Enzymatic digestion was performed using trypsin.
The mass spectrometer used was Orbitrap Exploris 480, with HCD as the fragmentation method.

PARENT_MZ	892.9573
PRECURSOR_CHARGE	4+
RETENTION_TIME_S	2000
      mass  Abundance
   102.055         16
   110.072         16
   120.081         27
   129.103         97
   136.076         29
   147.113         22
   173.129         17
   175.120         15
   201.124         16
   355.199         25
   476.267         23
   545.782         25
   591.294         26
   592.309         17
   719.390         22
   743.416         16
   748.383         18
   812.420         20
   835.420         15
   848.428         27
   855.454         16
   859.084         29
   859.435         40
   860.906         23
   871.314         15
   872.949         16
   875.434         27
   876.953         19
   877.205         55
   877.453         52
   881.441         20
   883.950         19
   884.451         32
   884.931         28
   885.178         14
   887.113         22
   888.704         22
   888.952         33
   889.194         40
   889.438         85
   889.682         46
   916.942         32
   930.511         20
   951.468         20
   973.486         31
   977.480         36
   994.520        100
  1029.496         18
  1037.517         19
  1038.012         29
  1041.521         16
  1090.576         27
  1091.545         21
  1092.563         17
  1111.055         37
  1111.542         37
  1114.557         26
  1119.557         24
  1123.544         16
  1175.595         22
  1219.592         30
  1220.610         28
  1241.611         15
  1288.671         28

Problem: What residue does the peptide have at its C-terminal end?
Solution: Arginine (R)

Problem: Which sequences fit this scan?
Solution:
  M[+15.9949]FGYRPLIPEKFQIENQEIEIEEKDGMLR (prob. 99%)

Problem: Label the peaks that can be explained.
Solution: Imm-E 102.055; Imm-F 120.081; Imm-Y 136.076; y1+ 175.120; internal PEK 355.199; y4+ 476.267; y9++ 545.782; y5+ 591.294; y6+ 719.390; internal PEKFQI 743.416; b12++ 748.383; b13++ 812.420; y7+ 848.428; y21+++ 859.084; parent-CH4SO++++ 876.953; parent-CH4SO++++ iso1 877.205; parent-CH4SO++++ iso2 877.453; b7+ 881.441; parent-NH3++++ 888.704; parent-NH3++++ iso1 888.952; y15++ 916.942; y16++ 973.486; y8+ 977.480; b8+ 994.520; y17++ 1037.517; y17++ iso1 1038.012; y9+ 1090.576; y18++ 1111.055; b19++ 1175.595; y10+ 1219.592; b10+ 1220.610